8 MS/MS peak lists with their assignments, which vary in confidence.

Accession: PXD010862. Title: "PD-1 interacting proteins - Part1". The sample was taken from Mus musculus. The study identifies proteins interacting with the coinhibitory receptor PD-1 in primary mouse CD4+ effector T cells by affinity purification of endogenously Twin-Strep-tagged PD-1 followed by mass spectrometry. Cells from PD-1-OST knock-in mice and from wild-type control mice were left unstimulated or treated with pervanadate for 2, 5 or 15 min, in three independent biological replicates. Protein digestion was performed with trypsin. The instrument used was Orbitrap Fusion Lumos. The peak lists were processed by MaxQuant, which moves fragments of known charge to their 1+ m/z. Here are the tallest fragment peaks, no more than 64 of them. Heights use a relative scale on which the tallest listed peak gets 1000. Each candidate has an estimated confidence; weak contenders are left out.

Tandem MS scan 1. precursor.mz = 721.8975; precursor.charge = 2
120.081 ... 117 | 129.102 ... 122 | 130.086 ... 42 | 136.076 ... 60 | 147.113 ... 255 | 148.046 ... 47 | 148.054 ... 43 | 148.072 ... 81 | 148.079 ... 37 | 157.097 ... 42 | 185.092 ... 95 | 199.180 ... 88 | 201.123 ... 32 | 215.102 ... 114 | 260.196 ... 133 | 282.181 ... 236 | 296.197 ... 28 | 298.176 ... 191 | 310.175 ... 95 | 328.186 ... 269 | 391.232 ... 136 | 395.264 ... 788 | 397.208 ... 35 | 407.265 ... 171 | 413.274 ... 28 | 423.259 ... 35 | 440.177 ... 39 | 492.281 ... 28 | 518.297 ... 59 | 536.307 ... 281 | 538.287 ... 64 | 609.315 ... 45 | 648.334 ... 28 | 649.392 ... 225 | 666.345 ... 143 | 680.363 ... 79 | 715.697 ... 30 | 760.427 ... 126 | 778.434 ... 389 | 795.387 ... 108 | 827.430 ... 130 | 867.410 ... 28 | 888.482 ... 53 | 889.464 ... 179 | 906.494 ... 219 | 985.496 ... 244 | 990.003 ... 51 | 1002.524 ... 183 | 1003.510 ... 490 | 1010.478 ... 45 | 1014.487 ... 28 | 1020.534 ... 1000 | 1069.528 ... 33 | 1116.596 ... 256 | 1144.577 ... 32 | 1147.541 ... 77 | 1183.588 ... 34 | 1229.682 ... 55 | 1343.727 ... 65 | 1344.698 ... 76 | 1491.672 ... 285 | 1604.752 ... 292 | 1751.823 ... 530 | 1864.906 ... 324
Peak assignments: none made
Matches: no peptide assigned

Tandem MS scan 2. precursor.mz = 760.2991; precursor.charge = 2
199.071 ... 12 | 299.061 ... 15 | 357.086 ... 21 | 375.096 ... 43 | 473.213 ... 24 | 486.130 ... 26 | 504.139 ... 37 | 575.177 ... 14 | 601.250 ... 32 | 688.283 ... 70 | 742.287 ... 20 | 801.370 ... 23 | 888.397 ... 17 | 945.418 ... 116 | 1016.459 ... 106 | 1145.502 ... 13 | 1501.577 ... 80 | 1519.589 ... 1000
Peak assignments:
357.086  b4-H2O+
375.096  b4+
473.213  y8++
486.130  b5-H2O+
504.139  b5+
575.177  b6+
601.250  y4+
688.283  y5+
801.370  y6+
888.397  y7+
945.418  y8+
1016.459  y9+
1145.502  y10+
1519.589  parent+
Matches:
1. C(pyrocam)SGSEAGSLSHC(cam)ER | 70%
2. something unlisted | 30%

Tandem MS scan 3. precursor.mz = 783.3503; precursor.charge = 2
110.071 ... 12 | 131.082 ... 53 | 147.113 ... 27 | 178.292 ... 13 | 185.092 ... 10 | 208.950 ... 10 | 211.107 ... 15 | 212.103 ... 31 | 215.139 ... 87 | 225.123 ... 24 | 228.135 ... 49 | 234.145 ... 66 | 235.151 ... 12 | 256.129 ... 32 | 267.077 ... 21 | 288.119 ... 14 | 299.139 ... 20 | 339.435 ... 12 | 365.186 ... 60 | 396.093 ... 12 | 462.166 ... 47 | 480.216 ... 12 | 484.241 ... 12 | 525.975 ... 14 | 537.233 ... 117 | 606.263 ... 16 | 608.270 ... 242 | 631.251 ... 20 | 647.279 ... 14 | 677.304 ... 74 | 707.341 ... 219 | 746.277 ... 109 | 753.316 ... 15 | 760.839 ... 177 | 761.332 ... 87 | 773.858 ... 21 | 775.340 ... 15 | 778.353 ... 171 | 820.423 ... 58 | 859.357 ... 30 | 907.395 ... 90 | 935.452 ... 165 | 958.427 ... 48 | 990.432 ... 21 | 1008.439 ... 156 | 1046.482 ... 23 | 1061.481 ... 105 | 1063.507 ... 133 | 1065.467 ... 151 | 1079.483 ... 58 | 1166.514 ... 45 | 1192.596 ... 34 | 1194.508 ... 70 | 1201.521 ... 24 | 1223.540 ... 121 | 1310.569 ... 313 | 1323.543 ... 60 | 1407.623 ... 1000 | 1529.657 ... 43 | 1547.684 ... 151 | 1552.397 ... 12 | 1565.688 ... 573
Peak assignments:
131.082  a1+
147.113  y1+
185.092  internal PS
228.135  a2+
234.145  y2+
256.129  b2+
365.186  y3+
480.216  y4+
537.233  y5+
608.270  y6+
631.251  b5+
647.279  y12-NH3++
707.341  y7+
746.277  b6+
820.423  y8+
859.357  b7+
935.452  y9+
958.427  b8+
1046.482  y10-NH3+
1063.507  y10+
1201.521  b11+
1223.540  y11+
1310.569  y12+
1407.623  y13+
1565.688  parent+
Matches:
1. (cam)-TPSC(cam)QDIVAGDMSK | 85%
2. something unlisted | 15%

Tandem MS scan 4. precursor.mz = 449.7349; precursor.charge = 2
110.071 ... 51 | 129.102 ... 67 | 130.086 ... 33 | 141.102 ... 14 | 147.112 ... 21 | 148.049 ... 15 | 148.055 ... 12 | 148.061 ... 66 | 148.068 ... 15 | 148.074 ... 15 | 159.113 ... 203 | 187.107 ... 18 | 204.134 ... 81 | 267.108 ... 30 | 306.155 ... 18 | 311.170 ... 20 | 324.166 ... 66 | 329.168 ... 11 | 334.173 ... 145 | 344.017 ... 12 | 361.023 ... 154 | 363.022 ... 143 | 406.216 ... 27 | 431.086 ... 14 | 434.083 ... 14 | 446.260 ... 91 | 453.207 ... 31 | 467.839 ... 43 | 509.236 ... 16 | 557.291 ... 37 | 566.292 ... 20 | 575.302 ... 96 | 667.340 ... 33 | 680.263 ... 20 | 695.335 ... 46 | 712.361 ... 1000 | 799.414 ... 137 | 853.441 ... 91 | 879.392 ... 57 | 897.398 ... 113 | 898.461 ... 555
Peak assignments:
110.071  imm(H)
129.102  y1-H2O+
130.086  y1-NH3+
147.112  y1+
159.113  a2+
187.107  b2+
267.108  internal HE
306.155  b3-H2O+
324.166  b3+
406.216  y6++
446.260  y3+
453.207  b4+
557.291  y4-H2O+
566.292  b5+
575.302  y4+
695.335  y5-NH3+
712.361  y5+
898.461  parent+
Matches:
1. SVHELE(cam)K | 75%
2. something unlisted | 25%

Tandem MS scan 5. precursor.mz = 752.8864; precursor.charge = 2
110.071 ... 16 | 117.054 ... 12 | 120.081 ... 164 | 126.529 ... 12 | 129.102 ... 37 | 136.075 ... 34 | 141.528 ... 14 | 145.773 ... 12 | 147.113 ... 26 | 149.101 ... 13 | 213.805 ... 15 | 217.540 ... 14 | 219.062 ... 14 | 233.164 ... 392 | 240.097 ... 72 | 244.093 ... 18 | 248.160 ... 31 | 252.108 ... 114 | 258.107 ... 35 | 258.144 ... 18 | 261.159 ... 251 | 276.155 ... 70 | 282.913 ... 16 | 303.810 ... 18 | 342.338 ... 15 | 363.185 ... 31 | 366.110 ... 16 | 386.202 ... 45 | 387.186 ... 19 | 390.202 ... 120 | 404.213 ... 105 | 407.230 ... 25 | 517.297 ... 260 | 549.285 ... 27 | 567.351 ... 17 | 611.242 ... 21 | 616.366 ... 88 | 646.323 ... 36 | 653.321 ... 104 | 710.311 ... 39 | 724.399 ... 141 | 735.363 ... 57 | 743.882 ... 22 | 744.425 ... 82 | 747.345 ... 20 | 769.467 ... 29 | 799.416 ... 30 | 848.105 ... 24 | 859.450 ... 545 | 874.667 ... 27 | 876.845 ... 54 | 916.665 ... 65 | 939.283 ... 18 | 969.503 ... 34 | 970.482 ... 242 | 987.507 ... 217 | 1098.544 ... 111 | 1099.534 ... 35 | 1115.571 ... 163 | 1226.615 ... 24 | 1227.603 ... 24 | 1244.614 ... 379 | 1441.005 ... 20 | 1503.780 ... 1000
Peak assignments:
120.081  imm(F)
129.102  y1-H2O+
147.113  y1+
233.164  a2+
240.097  internal EQ-H2O
258.107  internal EQ
258.144  y2-H2O+
261.159  b2+
276.155  y2+
387.186  y3-H2O+
390.202  b3+
549.285  y9-H2O++
646.323  b5+
743.882  parent-H2O++
859.450  y7+
969.503  y8-H2O+
1098.544  y9-NH3+
1115.571  y9+
1226.615  y10-H2O+
1244.614  y10+
Matches:
1. FLEQQNQVLET(fo)K | 90%

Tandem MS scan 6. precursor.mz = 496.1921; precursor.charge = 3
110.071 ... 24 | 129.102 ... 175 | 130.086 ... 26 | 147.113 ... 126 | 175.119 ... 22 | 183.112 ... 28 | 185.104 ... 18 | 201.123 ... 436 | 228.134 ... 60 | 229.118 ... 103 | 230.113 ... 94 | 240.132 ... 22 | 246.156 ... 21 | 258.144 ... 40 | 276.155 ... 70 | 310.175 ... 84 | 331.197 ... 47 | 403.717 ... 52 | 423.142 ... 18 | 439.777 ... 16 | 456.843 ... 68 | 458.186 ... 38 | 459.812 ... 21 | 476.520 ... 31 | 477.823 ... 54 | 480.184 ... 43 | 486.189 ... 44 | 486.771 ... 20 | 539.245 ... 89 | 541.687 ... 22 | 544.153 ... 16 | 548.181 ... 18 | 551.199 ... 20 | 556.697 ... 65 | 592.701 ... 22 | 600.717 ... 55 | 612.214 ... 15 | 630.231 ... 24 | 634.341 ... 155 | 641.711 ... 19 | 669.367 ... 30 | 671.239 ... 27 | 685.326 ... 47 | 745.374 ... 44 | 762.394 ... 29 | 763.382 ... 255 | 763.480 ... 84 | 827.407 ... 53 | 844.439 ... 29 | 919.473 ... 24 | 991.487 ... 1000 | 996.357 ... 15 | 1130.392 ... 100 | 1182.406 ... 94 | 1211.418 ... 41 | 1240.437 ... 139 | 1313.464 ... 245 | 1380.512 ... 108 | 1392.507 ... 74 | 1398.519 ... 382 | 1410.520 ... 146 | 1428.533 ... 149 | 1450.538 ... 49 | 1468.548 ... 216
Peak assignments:
129.102  y1-H2O+
130.086  y1-NH3+
147.113  y1+
201.123  a2+
229.118  b2+
258.144  y2-H2O+
276.155  y2+
541.687  b9++
556.697  y9-H2O++
685.326  b6+
1130.392  y9+
1211.418  b10+
1240.437  y10-H2O+
Matches:
1. DLQGRDEQSEEK with an iron(III) ion in place of three protons (+52.911 Da) (unlocalised) | 90%

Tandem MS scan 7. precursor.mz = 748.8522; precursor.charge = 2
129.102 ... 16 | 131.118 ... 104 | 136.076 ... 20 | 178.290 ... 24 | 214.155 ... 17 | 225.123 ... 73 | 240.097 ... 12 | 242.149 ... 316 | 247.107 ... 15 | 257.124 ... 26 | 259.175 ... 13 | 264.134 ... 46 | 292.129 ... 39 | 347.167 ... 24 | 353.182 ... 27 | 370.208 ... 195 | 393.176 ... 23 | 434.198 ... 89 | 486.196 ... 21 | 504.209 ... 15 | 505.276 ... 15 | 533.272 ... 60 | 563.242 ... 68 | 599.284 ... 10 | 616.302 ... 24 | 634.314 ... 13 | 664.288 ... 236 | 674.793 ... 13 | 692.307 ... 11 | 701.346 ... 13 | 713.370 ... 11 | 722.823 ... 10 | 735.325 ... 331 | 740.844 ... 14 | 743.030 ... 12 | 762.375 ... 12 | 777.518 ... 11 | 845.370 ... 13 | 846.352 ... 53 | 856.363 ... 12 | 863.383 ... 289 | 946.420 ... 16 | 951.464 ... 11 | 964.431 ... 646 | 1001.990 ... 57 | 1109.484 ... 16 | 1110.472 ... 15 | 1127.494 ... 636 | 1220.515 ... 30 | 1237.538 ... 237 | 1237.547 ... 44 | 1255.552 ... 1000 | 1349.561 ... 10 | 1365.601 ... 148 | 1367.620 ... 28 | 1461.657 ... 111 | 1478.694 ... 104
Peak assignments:
136.076  imm(Y)
214.155  a2+
225.123  b2-NH3+
242.149  b2+
257.124  internal QQ
264.134  internal QY-CO
292.129  internal QY
347.167  y3+
353.182  b3-NH3+
370.208  b3+
393.176  internal QYT
434.198  y4+
505.276  a4+
533.272  b4+
563.242  y5+
616.302  b5-H2O+
634.314  b5+
664.288  y6+
692.307  y12++
735.325  y7+
762.375  b6+
845.370  y8-H2O+
846.352  y8-NH3+
863.383  y8+
946.420  y9-H2O+
964.431  y9+
1109.484  y10-H2O+
1110.472  y10-NH3+
1127.494  y10+
1237.547  y11-H2O+
1255.552  y11+
1365.601  y12-H2O+
Matches:
1. LQQYTQATESS(fo)GR | 80%
2. something unlisted | 20%

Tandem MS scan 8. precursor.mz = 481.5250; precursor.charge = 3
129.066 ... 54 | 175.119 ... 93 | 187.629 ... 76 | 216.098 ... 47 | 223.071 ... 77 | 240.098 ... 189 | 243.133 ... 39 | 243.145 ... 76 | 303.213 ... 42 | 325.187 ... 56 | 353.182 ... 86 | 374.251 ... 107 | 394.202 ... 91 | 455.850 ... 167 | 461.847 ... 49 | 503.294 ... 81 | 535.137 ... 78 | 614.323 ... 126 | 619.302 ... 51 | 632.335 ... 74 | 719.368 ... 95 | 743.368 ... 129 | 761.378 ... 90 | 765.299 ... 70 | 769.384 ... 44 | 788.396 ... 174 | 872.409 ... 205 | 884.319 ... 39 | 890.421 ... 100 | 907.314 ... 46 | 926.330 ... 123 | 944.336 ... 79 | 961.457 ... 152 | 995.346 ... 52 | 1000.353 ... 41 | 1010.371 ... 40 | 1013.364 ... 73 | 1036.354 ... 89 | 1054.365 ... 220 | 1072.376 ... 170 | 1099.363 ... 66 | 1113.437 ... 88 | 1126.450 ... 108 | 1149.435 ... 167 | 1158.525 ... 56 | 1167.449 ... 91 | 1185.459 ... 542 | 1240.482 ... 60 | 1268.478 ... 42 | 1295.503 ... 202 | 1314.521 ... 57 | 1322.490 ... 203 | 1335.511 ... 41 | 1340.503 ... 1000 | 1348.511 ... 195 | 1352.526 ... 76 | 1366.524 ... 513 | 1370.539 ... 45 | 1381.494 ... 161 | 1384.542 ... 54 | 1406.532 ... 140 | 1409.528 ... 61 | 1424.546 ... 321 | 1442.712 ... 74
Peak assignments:
175.119  y1+
187.629  y3++
240.098  b2-H2O+
243.145  y4-H2O++
303.213  y2+
353.182  b3-H2O+
374.251  y3+
503.294  y4+
535.137  b4-H2O+
614.323  y5-H2O+
632.335  y5+
743.368  y6-H2O+
761.378  y6+
872.409  y7-H2O+
890.421  y7+
1054.365  y8-H2O+
1072.376  y8+
1167.449  y9-H2O+
1185.459  y9+
1295.503  y10-H2O+
Matches:
1. EQLEEEEEAKR with an iron(III) ion in place of three protons (+52.911 Da) (unlocalised) | 90%